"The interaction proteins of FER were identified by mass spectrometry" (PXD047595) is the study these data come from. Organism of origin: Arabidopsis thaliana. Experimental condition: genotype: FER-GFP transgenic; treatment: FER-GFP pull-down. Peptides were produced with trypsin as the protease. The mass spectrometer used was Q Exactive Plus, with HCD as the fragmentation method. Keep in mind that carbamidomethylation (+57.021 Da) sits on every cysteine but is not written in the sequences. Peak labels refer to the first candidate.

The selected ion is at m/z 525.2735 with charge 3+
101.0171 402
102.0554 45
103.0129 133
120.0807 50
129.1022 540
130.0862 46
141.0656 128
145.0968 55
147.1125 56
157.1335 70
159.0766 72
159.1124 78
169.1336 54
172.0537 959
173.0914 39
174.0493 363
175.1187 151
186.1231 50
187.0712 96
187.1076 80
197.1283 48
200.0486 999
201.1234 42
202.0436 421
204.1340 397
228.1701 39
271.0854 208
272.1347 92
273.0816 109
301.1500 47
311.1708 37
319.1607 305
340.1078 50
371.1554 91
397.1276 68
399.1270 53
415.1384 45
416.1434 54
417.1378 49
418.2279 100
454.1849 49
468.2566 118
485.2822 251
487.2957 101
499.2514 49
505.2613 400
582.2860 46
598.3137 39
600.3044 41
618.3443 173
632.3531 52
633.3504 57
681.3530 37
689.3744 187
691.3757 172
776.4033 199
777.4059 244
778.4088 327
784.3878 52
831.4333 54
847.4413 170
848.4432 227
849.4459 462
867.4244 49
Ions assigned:
y1	147.1125
y2	204.1340
y3	319.1607
y4	418.2279
y5	505.2613
y6	618.3443
b2	187.0712
b6	598.3137
b8	784.3878
y1-H2O	129.1022
y1-NH3	130.0862
y2-H2O	186.1231
y2-NH3	187.1076
y3-H2O	301.1500
b9-H2O	867.4244
a2	159.0766
PSGE internal	371.1554
imm E	102.0554
Plausible peptides:
1. ADVKPSGETAISVDGK - 0.99
Mods: none; Molecular formula: C66H112N18O26; Calculated monoisotopic mass: 1572.7995 Da; Mass error: -0.5 ppm; Share of listed intensity explained: 26%; Bonds covered: 9 of 15; Termini: one end was not made by the enzyme; Residues whose order the peaks leave open: A1-D2, V3-S6, G7-E8, T9-A10